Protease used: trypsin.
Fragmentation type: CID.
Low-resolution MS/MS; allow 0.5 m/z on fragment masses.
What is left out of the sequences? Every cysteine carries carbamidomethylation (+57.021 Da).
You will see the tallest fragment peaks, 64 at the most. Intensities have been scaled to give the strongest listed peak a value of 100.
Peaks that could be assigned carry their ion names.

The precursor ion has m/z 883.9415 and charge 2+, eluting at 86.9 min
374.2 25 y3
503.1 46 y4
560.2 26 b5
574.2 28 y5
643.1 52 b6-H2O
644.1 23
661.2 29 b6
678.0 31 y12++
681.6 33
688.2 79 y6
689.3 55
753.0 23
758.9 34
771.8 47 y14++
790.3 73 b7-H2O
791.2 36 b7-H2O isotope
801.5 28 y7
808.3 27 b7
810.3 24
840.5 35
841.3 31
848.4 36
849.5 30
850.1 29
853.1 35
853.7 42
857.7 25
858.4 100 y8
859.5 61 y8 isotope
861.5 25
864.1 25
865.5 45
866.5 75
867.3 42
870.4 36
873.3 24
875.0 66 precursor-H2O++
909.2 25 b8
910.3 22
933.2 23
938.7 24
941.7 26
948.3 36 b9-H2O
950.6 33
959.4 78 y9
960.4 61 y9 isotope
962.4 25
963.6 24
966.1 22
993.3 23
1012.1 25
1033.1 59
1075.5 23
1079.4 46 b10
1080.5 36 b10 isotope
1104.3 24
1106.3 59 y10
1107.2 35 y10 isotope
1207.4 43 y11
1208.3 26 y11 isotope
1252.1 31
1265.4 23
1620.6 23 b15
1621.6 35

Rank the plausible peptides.
(pyro)-QIGMFTFTGLNAEQVK
How sure: 99%
Other contenders: none found

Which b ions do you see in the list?
b5, b6, b7, b8, b10 and b15.

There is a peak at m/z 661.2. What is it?
The identity of the m/z 661.2 peak is b6: the first 6 residues (QIGMFT), charge 1+.